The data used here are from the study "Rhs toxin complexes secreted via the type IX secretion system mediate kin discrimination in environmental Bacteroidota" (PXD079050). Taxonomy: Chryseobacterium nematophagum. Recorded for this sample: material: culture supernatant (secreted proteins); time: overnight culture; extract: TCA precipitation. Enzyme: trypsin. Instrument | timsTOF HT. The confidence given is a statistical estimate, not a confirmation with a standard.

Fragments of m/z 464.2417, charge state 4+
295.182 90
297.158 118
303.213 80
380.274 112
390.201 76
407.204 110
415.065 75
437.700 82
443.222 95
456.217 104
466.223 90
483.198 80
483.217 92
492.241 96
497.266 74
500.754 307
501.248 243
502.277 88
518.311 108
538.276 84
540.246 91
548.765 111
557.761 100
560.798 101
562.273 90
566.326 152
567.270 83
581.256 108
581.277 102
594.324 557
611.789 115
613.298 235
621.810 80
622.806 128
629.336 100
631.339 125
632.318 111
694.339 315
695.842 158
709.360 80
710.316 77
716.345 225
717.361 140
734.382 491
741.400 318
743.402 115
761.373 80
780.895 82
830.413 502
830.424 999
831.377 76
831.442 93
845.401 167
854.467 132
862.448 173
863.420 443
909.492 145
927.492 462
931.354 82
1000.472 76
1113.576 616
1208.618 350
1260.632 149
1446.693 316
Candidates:
1) QALLGE[Dehydrated]FLHESENTRK, very low
Measured neutral mass: 1852.938 Da
Peaks accounted for: y9 (1113.576) | b6 (594.324) | y6 (734.382) | y7 (863.420) | b7 (741.400) | y8++ (500.754) | y7-H2O (845.401) | a6 (566.326) | y10 (1260.632) | y6-NH3 (717.361) | b8 (854.467) | y9-NH3++ (548.765) | y4 (518.311) | b10++ (560.798) | y5-H2O (629.336) | b3-H2O (295.182) | y2 (303.213) | y10-H2O++ (621.810) | y8 (1000.472)